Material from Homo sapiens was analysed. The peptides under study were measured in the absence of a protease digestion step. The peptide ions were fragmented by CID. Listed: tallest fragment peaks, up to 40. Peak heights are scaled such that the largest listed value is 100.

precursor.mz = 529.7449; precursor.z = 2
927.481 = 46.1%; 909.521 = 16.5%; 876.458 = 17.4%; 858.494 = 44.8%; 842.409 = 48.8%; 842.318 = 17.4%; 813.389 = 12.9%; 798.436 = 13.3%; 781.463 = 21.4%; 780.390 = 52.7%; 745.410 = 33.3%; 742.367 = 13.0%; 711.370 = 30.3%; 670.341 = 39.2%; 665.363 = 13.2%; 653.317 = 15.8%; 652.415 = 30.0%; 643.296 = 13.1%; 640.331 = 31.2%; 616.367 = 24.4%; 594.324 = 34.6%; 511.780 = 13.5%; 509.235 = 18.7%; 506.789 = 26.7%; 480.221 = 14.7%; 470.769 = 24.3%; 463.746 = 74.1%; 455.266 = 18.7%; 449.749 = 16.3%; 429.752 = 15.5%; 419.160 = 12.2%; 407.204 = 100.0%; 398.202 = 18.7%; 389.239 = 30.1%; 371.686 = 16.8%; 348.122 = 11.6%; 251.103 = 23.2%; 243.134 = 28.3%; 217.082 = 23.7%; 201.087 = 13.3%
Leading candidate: SEMALEHEL [very high]
Monoisotopic mass: 1057.4750 Da
Explained intensity: 21%
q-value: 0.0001
Species: Homo sapiens
Neutral mass: 1057.475 Da
Order not shown by the fragments: S1-E2, L5-E6, H7-L9
Peaks accounted for: 398.202 [y3] | 640.331 [y5] | 711.370 [y6] | 842.409 [y7] | 217.082 [b2] | 348.122 [b3] | 419.160 [b4] | 243.134 [y2-H2O] | 509.235 [y4-H2O]